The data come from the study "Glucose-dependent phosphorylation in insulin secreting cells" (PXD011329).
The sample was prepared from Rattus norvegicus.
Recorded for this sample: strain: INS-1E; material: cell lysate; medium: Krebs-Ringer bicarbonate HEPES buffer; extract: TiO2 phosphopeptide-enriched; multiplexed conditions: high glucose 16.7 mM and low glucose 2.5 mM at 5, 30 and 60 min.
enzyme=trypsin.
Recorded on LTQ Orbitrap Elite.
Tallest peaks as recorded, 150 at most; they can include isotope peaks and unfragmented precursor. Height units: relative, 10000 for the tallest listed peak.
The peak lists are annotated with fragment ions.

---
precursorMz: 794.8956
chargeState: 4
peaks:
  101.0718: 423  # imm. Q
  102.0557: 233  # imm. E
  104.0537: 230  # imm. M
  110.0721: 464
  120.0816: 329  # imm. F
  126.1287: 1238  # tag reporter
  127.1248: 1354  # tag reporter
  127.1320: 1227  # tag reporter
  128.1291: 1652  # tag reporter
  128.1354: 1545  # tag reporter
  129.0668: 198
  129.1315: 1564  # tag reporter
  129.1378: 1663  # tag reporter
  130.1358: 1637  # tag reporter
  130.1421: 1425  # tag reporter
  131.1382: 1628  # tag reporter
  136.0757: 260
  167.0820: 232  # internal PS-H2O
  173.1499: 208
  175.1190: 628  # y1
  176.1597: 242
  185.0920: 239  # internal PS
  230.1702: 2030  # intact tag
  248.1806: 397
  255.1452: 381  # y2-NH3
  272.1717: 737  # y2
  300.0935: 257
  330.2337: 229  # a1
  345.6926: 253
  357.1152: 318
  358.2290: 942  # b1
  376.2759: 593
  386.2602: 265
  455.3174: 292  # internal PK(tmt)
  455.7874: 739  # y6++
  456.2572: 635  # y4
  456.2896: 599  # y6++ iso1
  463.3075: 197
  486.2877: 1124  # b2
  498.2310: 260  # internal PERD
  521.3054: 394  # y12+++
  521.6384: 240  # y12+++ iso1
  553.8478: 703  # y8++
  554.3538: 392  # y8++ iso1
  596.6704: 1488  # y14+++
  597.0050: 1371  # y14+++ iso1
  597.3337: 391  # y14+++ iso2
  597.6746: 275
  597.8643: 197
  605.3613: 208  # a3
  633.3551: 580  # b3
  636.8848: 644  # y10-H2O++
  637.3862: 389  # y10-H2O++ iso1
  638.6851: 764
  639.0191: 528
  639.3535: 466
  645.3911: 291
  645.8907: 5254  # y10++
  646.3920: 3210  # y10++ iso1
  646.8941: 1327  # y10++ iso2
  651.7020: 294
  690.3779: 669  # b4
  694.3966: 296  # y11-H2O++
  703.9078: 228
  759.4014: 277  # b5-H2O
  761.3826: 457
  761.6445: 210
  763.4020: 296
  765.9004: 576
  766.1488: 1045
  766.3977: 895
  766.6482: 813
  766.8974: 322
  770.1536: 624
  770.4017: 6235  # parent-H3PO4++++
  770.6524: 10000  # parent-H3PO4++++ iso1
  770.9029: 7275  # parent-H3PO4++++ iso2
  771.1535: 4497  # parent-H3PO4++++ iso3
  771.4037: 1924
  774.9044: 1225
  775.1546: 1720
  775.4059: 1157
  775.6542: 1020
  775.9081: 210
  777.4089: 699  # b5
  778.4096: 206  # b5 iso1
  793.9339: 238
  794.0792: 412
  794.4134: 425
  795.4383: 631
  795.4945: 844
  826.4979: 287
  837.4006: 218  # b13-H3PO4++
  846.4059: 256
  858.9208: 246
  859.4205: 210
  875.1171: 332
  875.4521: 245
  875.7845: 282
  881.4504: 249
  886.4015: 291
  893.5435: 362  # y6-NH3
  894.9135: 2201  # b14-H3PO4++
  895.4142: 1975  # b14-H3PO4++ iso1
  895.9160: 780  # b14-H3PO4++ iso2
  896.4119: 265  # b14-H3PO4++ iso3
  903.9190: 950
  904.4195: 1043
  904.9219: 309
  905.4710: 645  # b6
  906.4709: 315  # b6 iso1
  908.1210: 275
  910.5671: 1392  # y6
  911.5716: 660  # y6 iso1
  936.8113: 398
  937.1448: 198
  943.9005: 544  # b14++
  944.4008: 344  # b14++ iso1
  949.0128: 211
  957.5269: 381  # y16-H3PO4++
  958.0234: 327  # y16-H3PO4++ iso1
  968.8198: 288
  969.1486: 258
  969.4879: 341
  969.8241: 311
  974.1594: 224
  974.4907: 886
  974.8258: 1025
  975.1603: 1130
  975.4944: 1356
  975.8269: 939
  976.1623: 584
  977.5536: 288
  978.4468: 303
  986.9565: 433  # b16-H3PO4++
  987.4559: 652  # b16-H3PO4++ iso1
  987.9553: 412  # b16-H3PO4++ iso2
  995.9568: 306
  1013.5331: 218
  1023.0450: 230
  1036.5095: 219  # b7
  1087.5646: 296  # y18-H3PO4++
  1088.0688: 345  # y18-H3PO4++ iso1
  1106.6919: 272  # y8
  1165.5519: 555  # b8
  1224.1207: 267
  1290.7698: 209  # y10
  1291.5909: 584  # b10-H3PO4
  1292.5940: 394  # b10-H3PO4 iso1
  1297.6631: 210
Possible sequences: {"(tmt)-QQFGSQMEGS(ph)PERDPSPVPK(tmt)PSPR": 0.99}
Formula: C128[13C]8H217N36[15N]2O45PS
Calculated monoisotopic mass: 3175.5527 Da
Mass error: +0.2 ppm
Share of listed intensity explained: 70%
Protein match: EF-hand calcium binding domain 7 (Efcab7, A0A8I5Y0R4)
Taxon: Rattus norvegicus
Residues the ladder does not order: G9-S10, P11-E12, R13-D14, P15-S16, P17-V18, P19-K20, P21-S22